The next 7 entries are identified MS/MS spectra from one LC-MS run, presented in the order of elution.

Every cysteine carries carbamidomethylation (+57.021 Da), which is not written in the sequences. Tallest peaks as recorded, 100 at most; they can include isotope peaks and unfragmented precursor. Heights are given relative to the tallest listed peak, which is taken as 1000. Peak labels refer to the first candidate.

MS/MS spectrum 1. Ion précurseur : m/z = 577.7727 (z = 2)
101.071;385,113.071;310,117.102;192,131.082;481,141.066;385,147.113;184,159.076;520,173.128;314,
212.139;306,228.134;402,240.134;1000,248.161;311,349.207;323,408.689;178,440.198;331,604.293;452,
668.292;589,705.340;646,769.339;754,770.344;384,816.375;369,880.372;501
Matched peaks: immonium Q = 101.07 | a2 = 131.08 | b2-H2O = 141.07 | y1 = 147.11 | b2 = 159.08 | int(VQ) = 228.13 | b3-H2O = 240.13 | y2 = 248.16 | y3 = 349.21 | y8-H2O^2 = 440.20 | y6-CH4SO = 604.29 | y6 = 668.29 | y7-CH4SO = 705.34 | y7 = 769.34 | y7 iso1 = 770.34 | y8-NH3 = 880.37
Top hit: GTVQTGM(ox)DTTK, high
Chemical formula: C45H79N13O20S
Precursor error: +2.0 ppm
Share of listed intensity explained: 82%
Taxon: Equus caballus
Measured neutral mass: 1153.531 Da

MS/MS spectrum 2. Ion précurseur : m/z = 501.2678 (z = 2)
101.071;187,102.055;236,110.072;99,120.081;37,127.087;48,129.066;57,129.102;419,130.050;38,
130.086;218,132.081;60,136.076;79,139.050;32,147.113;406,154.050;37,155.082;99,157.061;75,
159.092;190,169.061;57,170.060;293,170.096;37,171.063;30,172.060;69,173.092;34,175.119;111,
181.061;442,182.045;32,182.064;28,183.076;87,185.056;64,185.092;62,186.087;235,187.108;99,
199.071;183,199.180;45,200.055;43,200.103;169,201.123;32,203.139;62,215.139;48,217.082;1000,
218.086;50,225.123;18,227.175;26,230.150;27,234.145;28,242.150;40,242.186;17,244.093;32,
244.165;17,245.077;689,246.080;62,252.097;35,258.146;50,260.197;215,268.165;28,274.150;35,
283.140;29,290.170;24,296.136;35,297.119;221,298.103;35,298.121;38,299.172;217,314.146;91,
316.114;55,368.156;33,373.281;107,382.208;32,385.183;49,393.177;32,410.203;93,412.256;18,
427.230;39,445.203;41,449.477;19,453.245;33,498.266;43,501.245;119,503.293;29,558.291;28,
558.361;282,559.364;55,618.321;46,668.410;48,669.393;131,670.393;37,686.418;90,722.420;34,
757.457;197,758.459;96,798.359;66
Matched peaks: immonium Q = 101.07 | immonium E = 102.06 | y1-H2O = 129.10 | y1-NH3 = 130.09 | y1 = 147.11 | a2 = 217.08 | a2 iso1 = 218.09 | y2-H2O = 242.19 | b2 = 245.08 | b2 iso1 = 246.08 | y2 = 260.20 | b3-H2O = 298.10 | int(GQL) = 299.17 | int(QGQ) = 314.15 | b3 = 316.11 | y3 = 373.28 | int(AQGQ) = 385.18 | int(GQLL) = 412.26 | int(QGQL) = 427.23 | y5 = 558.36 | y5 iso1 = 559.36 | y6-NH3 = 669.39 | y6-NH3 iso1 = 670.39 | y6 = 686.42 | y7 = 757.46 | y7 iso1 = 758.46
Top hit: DEAQGQLLK, high
Chemical formula: C42H72N12O16
Precursor error: +2.1 ppm
Share of listed intensity explained: 53%
Taxon: Equus caballus
Measured neutral mass: 1000.521 Da

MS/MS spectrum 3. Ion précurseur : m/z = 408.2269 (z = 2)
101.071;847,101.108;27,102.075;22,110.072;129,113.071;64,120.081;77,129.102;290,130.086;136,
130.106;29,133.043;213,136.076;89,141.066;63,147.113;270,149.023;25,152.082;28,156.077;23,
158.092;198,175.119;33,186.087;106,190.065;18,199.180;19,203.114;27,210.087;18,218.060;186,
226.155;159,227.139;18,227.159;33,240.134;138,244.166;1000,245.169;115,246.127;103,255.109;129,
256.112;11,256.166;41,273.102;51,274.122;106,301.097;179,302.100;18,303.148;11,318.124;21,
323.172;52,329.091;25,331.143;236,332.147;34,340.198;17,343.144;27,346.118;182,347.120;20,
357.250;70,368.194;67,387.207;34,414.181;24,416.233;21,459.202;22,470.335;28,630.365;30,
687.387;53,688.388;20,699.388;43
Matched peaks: immonium Q = 101.07 | immonium K = 101.11 | immonium Q iso1 = 102.08 | y1-H2O = 129.10 | y1-NH3 = 130.09 | y1-H2O iso1 = 130.11 | y1 = 147.11 | a2 = 158.09 | b2 = 186.09 | y2-H2O = 226.16 | y2-NH3 = 227.14 | y2-H2O iso1 = 227.16 | y2 = 244.17 | y2 iso1 = 245.17 | int(AAL) = 256.17 | int(MAA) = 274.12 | int(QMA) = 331.14 | int(QMA) iso1 = 332.15 | y3 = 357.25 | int(MAAL) = 387.21 | b5 = 459.20 | y6 = 630.37
Top hit: GQMAALPK, fairly high
Chemical formula: C35H62N10O10S
Precursor error: +2.6 ppm
Share of listed intensity explained: 63%
Taxon: Equus caballus
Measured neutral mass: 814.439 Da

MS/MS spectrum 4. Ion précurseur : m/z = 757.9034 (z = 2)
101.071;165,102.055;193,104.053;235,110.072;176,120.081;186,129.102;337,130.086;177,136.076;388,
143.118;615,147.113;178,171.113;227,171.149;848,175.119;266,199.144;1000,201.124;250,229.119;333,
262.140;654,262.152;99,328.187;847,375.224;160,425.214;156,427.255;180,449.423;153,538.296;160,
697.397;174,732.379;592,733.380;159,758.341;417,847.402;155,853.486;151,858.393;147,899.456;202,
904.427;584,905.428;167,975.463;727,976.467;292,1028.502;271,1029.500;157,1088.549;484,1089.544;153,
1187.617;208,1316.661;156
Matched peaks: immonium E = 102.06 | immonium H = 110.07 | immonium Y = 136.08 | a2 = 171.15 | y1 = 175.12 | b2 = 199.14 | int(VE-CO) = 201.12 | int(VE) = 229.12 | y2 = 262.15 | b3 = 328.19 | y3 = 425.21 | b4 = 427.26 | y4 = 538.30 | y6 = 732.38 | y6 iso1 = 733.38 | y7 = 847.40 | y8 = 904.43 | y8 iso1 = 905.43 | y9 = 975.46 | y9 iso1 = 976.47 | y10 = 1088.55 | y10 iso1 = 1089.54 | y11 = 1187.62 | y12 = 1316.66
Top hit: VVEVLAGDGHLYSR, high
Chemical formula: C67H107N19O21
Precursor error: +2.2 ppm
Share of listed intensity explained: 65%
Taxon: Equus caballus
Measured neutral mass: 1513.792 Da

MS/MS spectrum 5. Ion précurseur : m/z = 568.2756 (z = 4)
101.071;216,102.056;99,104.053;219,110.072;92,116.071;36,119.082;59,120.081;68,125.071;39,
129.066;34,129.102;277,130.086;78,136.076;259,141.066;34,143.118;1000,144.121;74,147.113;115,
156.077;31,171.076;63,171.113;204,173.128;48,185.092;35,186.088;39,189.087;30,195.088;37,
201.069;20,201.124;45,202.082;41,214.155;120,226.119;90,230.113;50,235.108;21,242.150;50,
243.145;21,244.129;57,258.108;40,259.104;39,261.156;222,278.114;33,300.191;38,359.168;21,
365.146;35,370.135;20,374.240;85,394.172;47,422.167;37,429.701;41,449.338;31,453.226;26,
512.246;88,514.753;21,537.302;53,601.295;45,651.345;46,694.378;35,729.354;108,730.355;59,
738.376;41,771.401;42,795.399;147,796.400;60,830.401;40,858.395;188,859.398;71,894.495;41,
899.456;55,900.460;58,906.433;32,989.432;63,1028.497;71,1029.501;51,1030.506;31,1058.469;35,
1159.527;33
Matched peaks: immonium Q = 101.07 | immonium E = 102.06 | immonium M = 104.05 | y1-H2O = 129.10 | y1-NH3 = 130.09 | immonium Y = 136.08 | a2 = 143.12 | a2 iso1 = 144.12 | y1 = 147.11 | int(ST-H2O) = 171.08 | b2 = 171.11 | int(QG) = 186.09 | int(ST) = 189.09 | int(SN) = 202.08 | int(LQ-CO) = 214.16 | int(TQ) = 230.11 | int(LQ) = 242.15 | y2-H2O = 243.15 | y2-NH3 = 244.13 | int(QE) = 258.11 | int(GSN) = 259.10 | y2 = 261.16 | int(NY) = 278.11 | int(SDR) = 359.17 | int(SNY) = 365.15 | y3 = 374.24 | int(GSNY) = 422.17 | y8-H2O^2 = 453.23 | b5-NH3 = 512.25 | b9^2 = 514.75 | y4 = 537.30 | y5 = 651.35 | y6 = 738.38 | b7 = 771.40 | y7 = 795.40 | y7 iso1 = 796.40 | b16-H2O^2 = 858.40 | b8 = 899.46 | b8 iso1 = 900.46 | y8-NH3 = 906.43 | b9 = 1028.50 | b9 iso1 = 1029.50 | b9 iso2 = 1030.51 | b10 = 1159.53
Top hit: AVSDRELQEMSTQGSNYINK, high
Chemical formula: C93H152N28O36S
Precursor error: +3.9 ppm
Share of listed intensity explained: 77%
Taxon: Equus caballus
Measured neutral mass: 2269.073 Da

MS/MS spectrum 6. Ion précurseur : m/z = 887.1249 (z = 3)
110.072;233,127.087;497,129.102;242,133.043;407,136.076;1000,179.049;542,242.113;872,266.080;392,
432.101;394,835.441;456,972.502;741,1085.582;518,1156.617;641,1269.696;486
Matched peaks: immonium H = 110.07 | a2 = 127.09 | immonium C(cam) = 133.04 | immonium Y = 136.08 | b3 = 242.11 | y7 = 835.44 | y8 = 972.50 | y9 = 1085.58 | y10 = 1156.62 | y11 = 1269.70
Top hit: GPSITLDTACSSSLLALHNAYQAIR, fairly high
Chemical formula: C114H187N33O38S
Precursor error: +3.5 ppm
Share of listed intensity explained: 79%
Taxon: Equus caballus
Measured neutral mass: 2658.353 Da

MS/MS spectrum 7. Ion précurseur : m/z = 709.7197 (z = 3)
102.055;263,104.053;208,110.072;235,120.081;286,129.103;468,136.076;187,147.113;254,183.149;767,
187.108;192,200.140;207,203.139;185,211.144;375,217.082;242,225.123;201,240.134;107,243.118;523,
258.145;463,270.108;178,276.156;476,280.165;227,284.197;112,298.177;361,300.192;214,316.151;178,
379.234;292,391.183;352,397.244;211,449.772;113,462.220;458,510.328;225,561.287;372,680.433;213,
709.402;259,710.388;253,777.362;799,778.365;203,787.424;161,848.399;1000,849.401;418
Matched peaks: immonium E = 102.06 | immonium M = 104.05 | y1-H2O = 129.10 | y1 = 147.11 | int(IP-CO) = 183.15 | int(SV) = 187.11 | int(IP) = 211.14 | int(SE) = 217.08 | y2-H2O = 258.15 | y2 = 276.16 | int(PIS-H2O) = 280.17 | b3 = 284.20 | int(PIS) = 298.18 | int(ISV) = 300.19 | int(SEV) = 316.15 | y3 = 391.18 | int(PISV) = 397.24 | y4 = 462.22 | int(PISVL) = 510.33 | y5 = 561.29 | b7 = 680.43 | y7 = 777.36 | y7 iso1 = 778.37 | y8 = 848.40 | y8 iso1 = 849.40
Top hit: LGIPISVLMGANIASEVADEK, fairly high
Chemical formula: C93H159N23O31S
Precursor error: +3.7 ppm
Share of listed intensity explained: 74%
Taxon: Equus caballus
Measured neutral mass: 2126.137 Da

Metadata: The sample is from Equus caballus. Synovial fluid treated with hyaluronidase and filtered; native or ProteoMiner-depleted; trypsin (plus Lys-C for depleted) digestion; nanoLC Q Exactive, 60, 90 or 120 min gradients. Proteolysis was carried out with trypsin. Spectra from Q Exactive.